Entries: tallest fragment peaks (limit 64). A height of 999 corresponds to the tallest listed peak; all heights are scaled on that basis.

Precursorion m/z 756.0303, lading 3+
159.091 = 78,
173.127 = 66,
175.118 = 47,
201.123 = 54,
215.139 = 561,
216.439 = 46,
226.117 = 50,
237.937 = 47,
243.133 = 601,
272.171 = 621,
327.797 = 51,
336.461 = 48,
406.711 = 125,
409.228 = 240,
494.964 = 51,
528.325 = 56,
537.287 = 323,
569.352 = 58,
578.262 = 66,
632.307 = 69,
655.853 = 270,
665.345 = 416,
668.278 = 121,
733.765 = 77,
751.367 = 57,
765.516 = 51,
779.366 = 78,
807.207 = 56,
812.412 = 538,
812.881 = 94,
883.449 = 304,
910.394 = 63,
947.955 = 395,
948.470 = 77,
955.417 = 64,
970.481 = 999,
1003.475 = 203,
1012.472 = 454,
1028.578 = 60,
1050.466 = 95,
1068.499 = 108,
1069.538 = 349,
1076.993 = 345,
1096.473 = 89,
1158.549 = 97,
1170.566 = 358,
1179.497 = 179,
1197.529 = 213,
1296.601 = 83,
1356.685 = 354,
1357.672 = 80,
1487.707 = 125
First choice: IEEGVNHMWTVSAFQQHPR - 0.99
PTMs: none
Monoisotopic mass: 2265.0749 Da
Error: -2.6 ppm
Explained intensity: 80%
Cleavages seen: 16 of 18
Fragment ions:
175.118 y1 +R
272.171 y2 +P
409.228 y3 +H
537.287 y4 +Q
665.345 y5 +Q
812.412 y6 +F
406.711 y6^2
883.449 y7 +A
970.481 y8 +S
1069.538 y9 +V
1356.685 y11 +WT
1487.707 y12 +M
812.881 y13^2 +H
947.955 y16^2 +GVN
632.307 y16^3
1012.472 y17^2 +E
1076.993 y18^2 +E
243.133 b2 +IE
779.366 b7
910.394 b8 +M
1096.473 b9 +W
1197.529 b10 +T
1296.601 b11 +V
1003.475 y17-H2O^2
1068.499 y18-NH3^2
215.139 a2
751.367 a7
173.127 int(TV-CO)
201.123 int(TV)
159.091 Imm-W

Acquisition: organism=Homo sapiens. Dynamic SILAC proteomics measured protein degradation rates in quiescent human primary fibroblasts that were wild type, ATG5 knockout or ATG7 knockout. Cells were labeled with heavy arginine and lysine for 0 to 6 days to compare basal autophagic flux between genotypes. Experimental condition: strain: HCA2-hTert; material: primary fibroblasts; genotype: wild type; treatment: heavy SILAC labeling (13C6 Arg, 13C6 Lys); time: 4 days of labeling; medium: SILAC MEM with 15% dialyzed FBS; setting: confluent quiescent culture; fraction: 6. The fragments were produced by HCD.